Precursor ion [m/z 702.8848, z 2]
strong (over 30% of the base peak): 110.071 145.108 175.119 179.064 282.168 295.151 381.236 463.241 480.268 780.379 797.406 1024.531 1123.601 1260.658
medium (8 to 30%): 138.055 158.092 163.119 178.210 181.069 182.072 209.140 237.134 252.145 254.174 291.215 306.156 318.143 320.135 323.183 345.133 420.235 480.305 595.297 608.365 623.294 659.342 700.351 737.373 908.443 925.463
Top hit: [iTRAQ4plex]-HVVQPGYPAHR (0.99)
Modifications: an iTRAQ 4-plex tag on the N-terminus
Mass error: +0.5 ppm
Bond coverage: 7 of 10
From protein: Dephospho-CoA kinase domain-containing protein (Dcakd, Q8BHC4)
Interpreted peaks: 175.12 -> y1 | 480.27 -> y4 | 700.35 -> y6 | 797.41 -> y7 | 925.46 -> y8 | 1024.53 -> y9 | 1123.60 -> y10 | 282.17 -> b1 | 381.24 -> b2 | 480.31 -> b3 | 608.37 -> b4 | 158.09 -> y1-NH3 | 295.15 -> y2-NH3 | 780.38 -> y7-NH3 | 908.44 -> y8-NH3 | 254.17 -> a1 | 306.16 -> internal-PAH | 318.14 -> internal-PGY | 623.29 -> internal-PGYPAH | 110.07 -> imm H | 145.11 -> whole tag

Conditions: This sample is of Mus musculus origin. Conditions of this sample: material: sperm; itraq mix: Cmtm4 knockout and wild type. Proteins were proteolysed with trypsin. Measurements were performed with Q Exactive as the instrument.